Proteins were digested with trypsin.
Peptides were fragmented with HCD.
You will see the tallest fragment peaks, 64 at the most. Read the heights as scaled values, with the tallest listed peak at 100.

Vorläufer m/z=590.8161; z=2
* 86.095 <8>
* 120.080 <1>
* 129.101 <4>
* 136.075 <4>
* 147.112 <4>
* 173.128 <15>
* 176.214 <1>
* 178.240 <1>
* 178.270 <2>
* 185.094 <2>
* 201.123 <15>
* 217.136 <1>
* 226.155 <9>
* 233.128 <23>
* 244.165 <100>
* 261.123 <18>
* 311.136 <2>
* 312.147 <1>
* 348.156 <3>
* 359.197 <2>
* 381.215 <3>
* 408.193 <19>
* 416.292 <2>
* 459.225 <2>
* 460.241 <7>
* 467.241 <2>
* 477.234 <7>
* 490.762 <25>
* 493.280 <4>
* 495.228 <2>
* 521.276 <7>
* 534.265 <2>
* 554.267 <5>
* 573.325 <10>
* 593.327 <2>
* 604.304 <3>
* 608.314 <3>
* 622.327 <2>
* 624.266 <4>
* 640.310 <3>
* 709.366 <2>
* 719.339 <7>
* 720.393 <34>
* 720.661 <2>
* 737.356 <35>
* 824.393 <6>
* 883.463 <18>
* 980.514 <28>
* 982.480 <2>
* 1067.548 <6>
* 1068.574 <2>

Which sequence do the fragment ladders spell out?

Since the precursor at m/z 590.8161 has charge 2+, its neutral mass is 1179.618 Da.

y series, C-terminal end first, starting from the mass of water plus a proton (19.018):
y1 147.112: +128.094 = K
y2 244.165: +97.053 = P
y3 359.197: +115.032 = D
y4 460.241: +101.044 = T
y5 573.325: +113.084 = L/I
y6 720.393: +147.068 = F
y7 883.463: +163.070 = Y
y8 980.514: +97.051 = P
y9 1067.548: +87.034 = S
From the final y ion to the full peptide (MH+): 113.08 = L/I

We read the b series from the N-terminus, starting from a proton (1.007):
b2 201.123: +200.116 = possibly L/I + S, or T + V
b? 608.314: +407.191 = residues left unassigned

The matched peptide reads ISPYFITDPK and has a calculated mass of 1179.618 Da. These steps cannot tell L from I.

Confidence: 0.99
Assigned peaks:
86.10: imm(L/I)
120.08: imm(F)
129.10: y1-H2O
136.08: imm(Y)
147.11: y1
173.13: a2
185.09: int(SP)
201.12: b2
226.16: y2-H2O
233.13: int(PY-CO)
244.17: y2
261.12: int(PY)
348.16: int(SPY)
359.20: y3
408.19: int(PYF)
460.24: y4
477.23: int(FITD)
490.76: y8++
495.23: int(SPYF)
521.28: int(PYFI)
534.27: y9++
573.33: y5
608.31: b5
622.33: int(PYFIT)
720.39: y6
737.36: int(PYFITD)
883.46: y7
980.51: y8
1067.55: y9